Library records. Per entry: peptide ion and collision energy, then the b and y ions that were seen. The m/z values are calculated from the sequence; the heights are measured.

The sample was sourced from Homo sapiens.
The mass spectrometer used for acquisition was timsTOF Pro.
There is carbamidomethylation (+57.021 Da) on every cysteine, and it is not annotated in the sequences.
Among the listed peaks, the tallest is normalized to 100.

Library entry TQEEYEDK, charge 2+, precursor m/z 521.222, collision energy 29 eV
262.140  64.84 <y2+>; 359.156  100.00 <b3+>; 391.182  92.29 <y3+>; 554.246  93.41 <y4+>; 651.262  94.48 <b5+>; 683.288  53.86 <y5+>
812.331  61.52 <y6+>; 940.389  63.72 <y7+>

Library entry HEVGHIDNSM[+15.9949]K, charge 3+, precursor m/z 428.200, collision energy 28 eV
267.109  86.67 <b2+>; 280.632  26.66 <b5++>; 294.148  94.19 <y2+>; 366.177  83.35 <b3+>; 381.180  55.81 <y3+>; 423.199  74.17 <b4+>
451.709  100.00 <b8++>; 495.223  66.65 <y4+>; 495.225  48.34 <b9++>; 560.258  79.15 <b5+>; 610.250  64.99 <y5+>; 673.342  75.00 <b6+>
902.411  50.83 <b8+>

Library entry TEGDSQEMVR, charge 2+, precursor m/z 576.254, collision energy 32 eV
274.187  51.51 <y2+>; 534.270  44.90 <y4+>; 662.329  21.42 <y5+>; 747.279  34.69 <b7+>; 749.361  100.00 <y6+>; 864.388  45.41 <y7+>
921.409  67.33 <y8+>; 1050.452  46.95 <y9+>

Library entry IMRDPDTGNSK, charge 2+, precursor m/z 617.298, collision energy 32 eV
234.145  92.87 <y2+>; 405.209  75.00 <y4+>; 506.257  69.29 <y5+>; 516.260  52.88 <b4+>; 718.337  100.00 <y7+>; 728.340  87.84 <b6+>
829.387  35.01 <b7+>; 833.364  56.45 <y8+>; 886.409  58.59 <b8+>; 1000.452  14.28 <b9+>; 1120.505  15.00 <y10+>

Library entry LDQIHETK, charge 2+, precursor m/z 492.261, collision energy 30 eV
357.177  100.00 <b3+>; 377.203  98.00 <y3+>; 470.261  22.22 <b4+>; 514.262  80.81 <y4+>; 607.320  62.65 <b5+>; 627.346  96.97 <y5+>
736.362  95.95 <b6+>; 755.405  60.60 <y6+>; 837.410  20.20 <b7+>; 870.432  66.65 <y7+>

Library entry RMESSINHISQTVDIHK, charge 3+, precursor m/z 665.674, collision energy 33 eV
284.172  42.24 <y2+>; 478.224  77.64 <b8++>; 534.766  74.51 <b9++>; 578.282  68.95 <b10++>; 589.320  79.49 <y10++>; 591.255  100.00 <b5+>
611.351  28.56 <y5+>; 642.312  52.20 <b11++>; 704.340  61.47 <b6+>; 712.399  62.11 <y6+>; 799.883  58.98 <b14++>; 818.383  30.44 <b7+>
840.457  77.64 <y7+>; 856.425  61.47 <b15++>; 927.489  45.97 <y8+>; 955.441  27.95 <b8+>; 1040.573  49.07 <y9+>

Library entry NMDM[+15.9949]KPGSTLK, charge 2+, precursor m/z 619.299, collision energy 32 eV
246.091  60.60 <b2+>; 361.118  73.49 <b3+>; 505.298  90.14 <y5+>; 602.351  98.49 <y6+>; 636.248  100.00 <b5+>; 730.446  96.19 <y7+>
978.402  47.73 <b9+>; 992.508  73.49 <y9+>; 1091.486  79.54 <b10+>

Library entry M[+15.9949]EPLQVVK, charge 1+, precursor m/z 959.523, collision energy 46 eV
246.181  96.68 <y2+>; 473.308  95.61 <y4+>; 487.222  71.44 <b4+>; 615.281  67.04 <b5+>; 714.349  100.00 <b6+>; 813.417  89.01 <b7+>

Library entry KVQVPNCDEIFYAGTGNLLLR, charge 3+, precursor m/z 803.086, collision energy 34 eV
356.229  40.45 <b3+>; 455.298  15.03 <b4+>; 535.750  100.00 <b9++>; 669.382  73.39 <y12++>; 786.483  34.69 <y7+>; 843.505  54.35 <y8+>
914.542  36.43 <y9+>; 941.451  42.77 <b8+>; 1026.515  24.85 <y18++>; 1070.494  36.43 <b9+>; 1077.605  13.87 <y10+>; 1330.646  17.35 <b11+>

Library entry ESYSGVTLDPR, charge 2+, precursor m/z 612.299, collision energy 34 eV
272.172  38.65 <y2+>; 387.199  74.22 <y3+>; 500.283  62.11 <y4+>; 524.199  56.05 <b5+>; 601.330  93.95 <y5+>; 700.399  59.08 <y6+>
757.420  100.00 <y7+>; 844.452  88.62 <y8+>; 1007.516  28.03 <y9+>

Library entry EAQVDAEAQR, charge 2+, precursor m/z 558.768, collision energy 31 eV
303.178  54.10 <y2+>; 329.146  57.37 <b3+>; 374.215  85.25 <y3+>; 503.257  87.70 <y4+>; 543.241  100.00 <b5+>; 574.294  57.37 <y5+>
689.321  36.06 <y6+>; 788.390  38.53 <y7+>; 916.448  39.36 <y8+>

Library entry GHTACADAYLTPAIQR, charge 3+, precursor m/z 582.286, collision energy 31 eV
292.679  85.25 <y5++>; 367.172  62.16 <b4+>; 487.299  39.11 <y4+>; 527.203  72.41 <b5+>; 584.352  100.00 <y5+>; 598.240  37.18 <b6+>
685.399  82.03 <y6+>; 713.267  38.45 <b7+>; 784.304  57.03 <b8+>; 798.483  36.55 <y7+>; 947.368  87.16 <b9+>; 1060.452  42.31 <b10+>

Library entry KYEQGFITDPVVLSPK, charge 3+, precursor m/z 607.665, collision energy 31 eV
244.166  59.33 <y2+>; 331.198  60.45 <y3+>; 370.239  72.31 <y7++>; 421.208  34.47 <b3+>; 444.282  44.07 <y4+>; 484.248  61.04 <b8++>
543.350  57.62 <y5+>; 549.267  27.69 <b4+>; 590.288  65.53 <b10++>; 606.288  48.02 <b5+>; 642.419  96.63 <y6+>; 739.471  64.99 <y7+>
753.357  100.00 <b6+>; 854.498  93.21 <y8+>; 866.441  52.54 <b7+>; 955.546  32.76 <y9+>; 967.488  37.84 <b8+>; 1068.630  5.08 <y10+>
1082.515  43.51 <b9+>

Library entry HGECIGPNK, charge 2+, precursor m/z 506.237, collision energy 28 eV
415.230  53.08 <y4+>; 484.161  76.17 <b4+>; 597.245  100.00 <b5+>; 654.266  81.64 <b6+>; 688.345  45.58 <y6+>; 817.387  44.21 <y7+>
865.362  71.44 <b8+>; 874.409  25.85 <y8+>